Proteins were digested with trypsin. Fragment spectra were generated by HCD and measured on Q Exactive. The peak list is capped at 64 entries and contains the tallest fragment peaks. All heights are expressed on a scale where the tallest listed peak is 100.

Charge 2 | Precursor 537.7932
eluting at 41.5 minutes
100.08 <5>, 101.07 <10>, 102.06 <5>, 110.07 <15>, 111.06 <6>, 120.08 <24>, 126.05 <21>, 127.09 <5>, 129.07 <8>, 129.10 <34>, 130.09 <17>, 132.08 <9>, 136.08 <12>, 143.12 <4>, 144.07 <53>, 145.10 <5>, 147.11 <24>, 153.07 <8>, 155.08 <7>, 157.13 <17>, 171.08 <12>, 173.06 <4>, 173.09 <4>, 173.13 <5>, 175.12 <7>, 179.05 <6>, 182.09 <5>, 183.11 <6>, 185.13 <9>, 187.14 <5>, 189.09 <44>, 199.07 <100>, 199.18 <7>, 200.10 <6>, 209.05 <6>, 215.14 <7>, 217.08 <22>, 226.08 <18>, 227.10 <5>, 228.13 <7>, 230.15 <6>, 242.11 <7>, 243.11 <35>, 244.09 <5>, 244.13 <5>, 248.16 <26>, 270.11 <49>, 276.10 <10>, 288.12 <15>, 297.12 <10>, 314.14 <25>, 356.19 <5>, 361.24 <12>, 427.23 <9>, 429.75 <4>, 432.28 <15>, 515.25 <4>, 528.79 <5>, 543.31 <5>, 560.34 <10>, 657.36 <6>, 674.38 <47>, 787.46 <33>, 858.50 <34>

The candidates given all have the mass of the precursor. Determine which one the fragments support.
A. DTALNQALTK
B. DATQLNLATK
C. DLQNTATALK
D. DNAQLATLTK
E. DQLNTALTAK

Choice A, DTALNQALTK. Count of matched b and y ions: 11 for A, 5 for B, 2 for C, 3 for D and 3 for E.

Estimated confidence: 0.99
Assigned peaks: 147.11 [y1] | 248.16 [y2] | 361.24 [y3] | 432.28 [y4] | 560.34 [y5] | 674.38 [y6] | 787.46 [y7] | 858.50 [y8] | 429.75 [y8 2+] | 217.08 [b2] | 288.12 [b3] | 129.10 [y1-H2O] | 130.09 [y1-NH3] | 230.15 [y2-H2O] | 543.31 [y5-NH3] | 657.36 [y6-NH3] | 199.07 [b2-H2O] | 270.11 [b3-H2O] | 189.09 [a2] | 528.79 [parent-H2O 2+] | 145.10 [int(TA-CO)] | 155.08 [int(TA-H2O)] | 157.13 [int(AL-CO)] | 173.09 [int(TA)] | 185.13 [int(AL)] | 187.14 [int(LT-CO)] | 200.10 [int(QA)] | 215.14 [int(LT)] | 228.13 [int(LN)] | 243.11 [int(NQ)] | 314.14 [int(NQA)] | 356.19 [int(LNQ)] | 427.23 [int(ALNQ)] | 101.07 [immonium Q]